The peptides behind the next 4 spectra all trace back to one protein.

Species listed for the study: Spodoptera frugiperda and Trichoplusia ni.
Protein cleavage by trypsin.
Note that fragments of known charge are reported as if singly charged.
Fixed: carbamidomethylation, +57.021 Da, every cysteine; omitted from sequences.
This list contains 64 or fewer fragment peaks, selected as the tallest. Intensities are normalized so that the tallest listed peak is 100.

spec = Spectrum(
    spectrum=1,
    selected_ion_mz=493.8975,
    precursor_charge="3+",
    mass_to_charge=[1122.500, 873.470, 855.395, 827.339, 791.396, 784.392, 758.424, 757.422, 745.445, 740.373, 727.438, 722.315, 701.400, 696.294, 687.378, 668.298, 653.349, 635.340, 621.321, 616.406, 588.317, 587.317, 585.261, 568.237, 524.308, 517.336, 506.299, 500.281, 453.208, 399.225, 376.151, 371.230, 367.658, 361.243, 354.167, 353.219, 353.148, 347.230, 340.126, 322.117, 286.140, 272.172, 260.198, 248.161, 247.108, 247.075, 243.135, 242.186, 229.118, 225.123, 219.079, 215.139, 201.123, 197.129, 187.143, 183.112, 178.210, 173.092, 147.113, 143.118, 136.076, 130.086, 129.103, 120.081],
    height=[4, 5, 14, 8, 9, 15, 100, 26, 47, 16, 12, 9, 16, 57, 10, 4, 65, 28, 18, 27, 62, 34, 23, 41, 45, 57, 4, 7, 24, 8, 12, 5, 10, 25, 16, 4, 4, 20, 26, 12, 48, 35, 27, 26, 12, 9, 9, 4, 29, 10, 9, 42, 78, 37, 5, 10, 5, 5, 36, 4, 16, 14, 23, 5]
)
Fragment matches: [(147.11, "y1 +K"), (260.20, "y2 +L"), (361.24, "y3 +T"), (524.31, "y4 +Y"), (653.35, "y5 +E"), (784.39, "y6 +M"), (340.13, "b3 +DSH"), (453.21, "b4 +L"), (568.24, "b5 +D"), (696.29, "b6 +Q"), (827.34, "b7 +M"), (129.10, "y1-18"), (130.09, "y1-17"), (242.19, "y2-18"), (506.30, "y4-18"), (635.34, "y5-18"), (322.12, "b3-18"), (668.30, "a6"), (136.08, "imm(Y)")]
Possible identities: {"DSHLDQMEYTLK": 0.99}

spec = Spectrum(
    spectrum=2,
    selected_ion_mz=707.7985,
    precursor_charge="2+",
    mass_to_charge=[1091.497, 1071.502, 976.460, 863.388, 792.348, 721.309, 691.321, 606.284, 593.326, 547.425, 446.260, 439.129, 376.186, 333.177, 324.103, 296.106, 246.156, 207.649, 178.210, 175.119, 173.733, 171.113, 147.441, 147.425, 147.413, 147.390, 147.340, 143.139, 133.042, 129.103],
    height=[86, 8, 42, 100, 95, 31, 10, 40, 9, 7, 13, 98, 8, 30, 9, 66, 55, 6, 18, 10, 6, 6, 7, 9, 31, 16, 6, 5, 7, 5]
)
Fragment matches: [(175.12, "y1 +R"), (246.16, "y2 +A"), (606.28, "y6"), (721.31, "y7 +D"), (792.35, "y8 +A"), (863.39, "y9 +A"), (976.46, "y10 +L"), (1091.50, "y11 +D"), (324.10, "b2 +CY"), (439.13, "b3 +D"), (133.04, "a1"), (296.11, "a2")]
Possible identities: {"CYDLAADSSADAR": 0.99}

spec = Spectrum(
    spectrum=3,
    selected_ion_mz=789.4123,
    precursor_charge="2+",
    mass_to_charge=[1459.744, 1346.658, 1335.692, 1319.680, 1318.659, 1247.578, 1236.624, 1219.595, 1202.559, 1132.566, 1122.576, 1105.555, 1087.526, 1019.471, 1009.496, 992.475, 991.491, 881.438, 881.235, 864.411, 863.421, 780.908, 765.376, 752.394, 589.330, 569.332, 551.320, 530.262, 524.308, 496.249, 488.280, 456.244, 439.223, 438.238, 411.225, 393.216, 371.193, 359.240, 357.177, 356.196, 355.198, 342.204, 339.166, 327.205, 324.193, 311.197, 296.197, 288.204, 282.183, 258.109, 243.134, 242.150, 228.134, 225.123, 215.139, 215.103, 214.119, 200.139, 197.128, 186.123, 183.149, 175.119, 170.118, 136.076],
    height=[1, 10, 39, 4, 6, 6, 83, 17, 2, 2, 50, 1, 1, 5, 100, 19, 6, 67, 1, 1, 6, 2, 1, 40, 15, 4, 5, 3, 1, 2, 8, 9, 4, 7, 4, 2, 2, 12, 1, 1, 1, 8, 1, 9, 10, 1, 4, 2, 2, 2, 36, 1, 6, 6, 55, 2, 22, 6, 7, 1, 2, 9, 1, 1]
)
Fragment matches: [(175.12, "y1 +R"), (288.20, "y2 +L"), (359.24, "y3 +A"), (488.28, "y4 +E"), (589.33, "y5 +T"), (752.39, "y6 +Y"), (881.44, "y7 +E"), (1009.50, "y8 +Q"), (1122.58, "y9 +L"), (1236.62, "y10 +N"), (1335.69, "y11 +V"), (243.13, "b2 +EI"), (342.20, "b3 +V"), (456.24, "b4 +N"), (569.33, "b5 +L"), (1219.60, "b10"), (863.42, "y7-18"), (864.41, "y7-17"), (991.49, "y8-18"), (992.48, "y8-17"), (496.25, "y8-18^2"), (1105.56, "y9-17"), (1318.66, "y11-17"), (225.12, "b2-18"), (324.19, "b3-18"), (438.24, "b4-18"), (439.22, "b4-17"), (551.32, "b5-18"), (1202.56, "b10-17"), (215.14, "a2"), (186.12, "int(VN-28)"), (200.14, "int(NL-28)"), (214.12, "int(VN)"), (228.13, "int(NL)"), (242.15, "int(LQ)"), (258.11, "int(QE)"), (327.21, "int(IVN)"), (356.20, "int(NLQ)"), (371.19, "int(LQE)"), (136.08, "imm(Y)")]
Possible identities: {"EIVNLQEYTEALR": 0.99}

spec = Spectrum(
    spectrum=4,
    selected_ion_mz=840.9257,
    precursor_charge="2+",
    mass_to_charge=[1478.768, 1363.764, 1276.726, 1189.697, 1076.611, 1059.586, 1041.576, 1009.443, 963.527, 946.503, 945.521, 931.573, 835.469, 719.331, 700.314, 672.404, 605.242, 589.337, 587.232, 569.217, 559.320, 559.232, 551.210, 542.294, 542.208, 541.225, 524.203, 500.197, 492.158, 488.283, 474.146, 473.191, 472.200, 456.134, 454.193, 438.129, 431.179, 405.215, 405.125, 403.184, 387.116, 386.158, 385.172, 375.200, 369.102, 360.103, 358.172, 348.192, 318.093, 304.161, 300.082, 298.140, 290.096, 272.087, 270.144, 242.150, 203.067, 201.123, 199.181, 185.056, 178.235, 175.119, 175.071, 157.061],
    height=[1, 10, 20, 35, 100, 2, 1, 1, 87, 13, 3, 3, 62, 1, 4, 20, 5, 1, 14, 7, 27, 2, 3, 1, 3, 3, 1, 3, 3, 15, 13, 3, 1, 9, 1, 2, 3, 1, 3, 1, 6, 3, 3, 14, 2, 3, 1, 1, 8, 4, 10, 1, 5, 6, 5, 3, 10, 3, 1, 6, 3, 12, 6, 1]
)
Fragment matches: [(175.12, "y1 +R"), (304.16, "y2 +E"), (375.20, "y3 +A"), (488.28, "y4 +L"), (559.32, "y5 +A"), (672.40, "y6 +L"), (835.47, "y7 +Y"), (963.53, "y8 +Q"), (1076.61, "y9 +L"), (1189.70, "y10 +L"), (1276.73, "y11 +S"), (1363.76, "y12 +S"), (203.07, "b2 +DS"), (318.09, "b3 +D"), (405.13, "b4 +S"), (492.16, "b5 +S"), (605.24, "b6 +L"), (1009.44, "b9 +LQY"), (358.17, "y3-17"), (542.29, "y5-17"), (945.52, "y8-18"), (946.50, "y8-17"), (1059.59, "y9-17"), (185.06, "b2-18"), (300.08, "b3-18"), (387.12, "b4-18"), (474.15, "b5-18"), (587.23, "b6-18"), (700.31, "b7-18"), (175.07, "a2"), (290.10, "a3"), (201.12, "int(SL)"), (242.15, "int(LQ)"), (348.19, "int(YLA)"), (403.18, "int(DSSL)"), (405.22, "int(LQY)")]
Possible identities: {"DSDSSLLQYLALAER": 0.99}

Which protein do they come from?
Protein sel-1 homolog 1 isoform X1 (LOC113504919, A0A7E5WR41, Trichoplusia ni).

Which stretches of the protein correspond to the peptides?
EIVNLQEYTEALR (63-75), DSHLDQMEYTLK (89-100), DSDSSLLQYLALAER (543-557), CYDLAADSSADAR (663-675).

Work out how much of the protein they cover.
Of 745 residues, they cover 53 (7%).